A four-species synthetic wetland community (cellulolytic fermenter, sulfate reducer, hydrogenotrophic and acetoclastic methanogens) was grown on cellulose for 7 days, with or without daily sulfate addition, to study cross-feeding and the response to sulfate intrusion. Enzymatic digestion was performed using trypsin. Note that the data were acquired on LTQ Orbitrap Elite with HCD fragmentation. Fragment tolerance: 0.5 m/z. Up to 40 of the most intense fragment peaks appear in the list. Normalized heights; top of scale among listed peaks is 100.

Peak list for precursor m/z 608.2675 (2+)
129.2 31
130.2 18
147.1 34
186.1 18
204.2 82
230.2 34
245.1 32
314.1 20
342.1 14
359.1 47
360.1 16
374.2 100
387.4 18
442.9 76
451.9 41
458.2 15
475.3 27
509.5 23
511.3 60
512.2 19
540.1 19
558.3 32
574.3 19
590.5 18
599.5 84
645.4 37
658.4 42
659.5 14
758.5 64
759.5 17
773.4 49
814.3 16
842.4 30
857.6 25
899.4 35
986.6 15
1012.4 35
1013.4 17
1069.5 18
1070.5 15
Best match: (pyro)-QSDEDFHGLGK
Est. probability: 99%
Molecular formula: C52H74N14O20
Calculated monoisotopic mass: 1214.5204 Da
Error: +0.1 ppm
Share of listed intensity explained: 64%
Bond coverage: 9 of 10
Protein match: Cellulosome anchoring protein cohesin region (Ccel_1543, B8I269)
Protein positions: 117-127
Species: Ruminiclostridium cellulolyticum
Fragment assignments: y(1)-H2O at 129.2, y(1) at 147.1, y(2)-H2O at 186.1, y(2) at 204.2, b(3) at 314.1, y(4) at 374.2, y(7)++ at 387.4, y(8)++ at 451.9, y(9)++ at 509.5, y(5) at 511.3, y(5) 13C at 512.2, b(5)-H2O at 540.1, b(5) at 558.3, precursor-H2O++ at 599.5, y(6) at 658.4, y(6) 13C at 659.5, y(7) at 773.4, a(7) at 814.3, b(7) at 842.4, b(8) at 899.4, b(9) at 1012.4, b(9) 13C at 1013.4, b(10) at 1069.5, b(10) 13C at 1070.5